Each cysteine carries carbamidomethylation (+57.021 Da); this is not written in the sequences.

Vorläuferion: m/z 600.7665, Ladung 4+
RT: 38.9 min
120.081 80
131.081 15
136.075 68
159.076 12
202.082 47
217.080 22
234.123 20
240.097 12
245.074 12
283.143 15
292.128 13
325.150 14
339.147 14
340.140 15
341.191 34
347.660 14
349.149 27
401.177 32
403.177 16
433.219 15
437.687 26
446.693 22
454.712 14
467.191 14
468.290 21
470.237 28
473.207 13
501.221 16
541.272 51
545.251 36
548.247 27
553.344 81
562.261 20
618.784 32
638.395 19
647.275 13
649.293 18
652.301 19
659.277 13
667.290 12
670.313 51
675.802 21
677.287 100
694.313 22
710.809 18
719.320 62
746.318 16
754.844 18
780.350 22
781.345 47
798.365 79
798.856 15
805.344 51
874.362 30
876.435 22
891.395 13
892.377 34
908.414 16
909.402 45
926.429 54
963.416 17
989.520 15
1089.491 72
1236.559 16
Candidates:
1. DERFEQSASNFYQQQ(deam)AEGHK, 95%
Molecular formula: C102H146N30O38
Theoretical neutral mass: 2399.0414 Da
Precursor mass error: -1.9 ppm
Intensity explained: 80%
From protein: Bridging integrator 2 (BIN2, Q9UBW5)
Organism: Homo sapiens
Neutral mass: 2399.037 Da
Peak labels:
* 120.081 = immonium F
* 131.081 = int SA-CO
* 136.075 = immonium Y
* 159.076 = int SA
* 202.082 = int SN
* 217.080 = a(2)
* 245.074 = b(2)
* 292.128 = int YQ
* 339.147 = b(5)++
* 341.191 = y(3)
* 349.149 = int SNF
* 401.177 = b(3)
* 403.177 = b(6)++
* 433.219 = int ERF
* 437.687 = b(7)-H2O++
* 446.693 = b(7)++
* 454.712 = y(8)-H2O++
* 470.237 = y(4)
* 473.207 = b(8)-H2O++
* 541.272 = y(5)
* 545.251 = y(9)++
* 548.247 = b(4)
* 562.261 = int ERFE
* 618.784 = y(10)++
* 647.275 = b(11)-H2O++
* 649.293 = a(5)
* 652.301 = y(6)-H2O
* 659.277 = b(5)-H2O
* 667.290 = y(17)+++
* 670.313 = y(6)
* 675.802 = y(11)++
* 677.287 = b(5)
* 710.809 = y(12)-NH3++
* 719.320 = y(12)++
* 754.844 = y(13)++
* 781.345 = y(7)-NH3
* 798.365 = y(7)
* 805.344 = b(6)
* 874.362 = b(7)-H2O
* 892.377 = b(7)
* 908.414 = y(8)-H2O
* 909.402 = y(8)-NH3
* 926.429 = y(8)
* 963.416 = b(8)
* 1089.491 = y(9)
* 1236.559 = y(10)

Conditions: Sample source (organism): Homo sapiens. The peptides result from digestion with trypsin. Fragmented by HCD.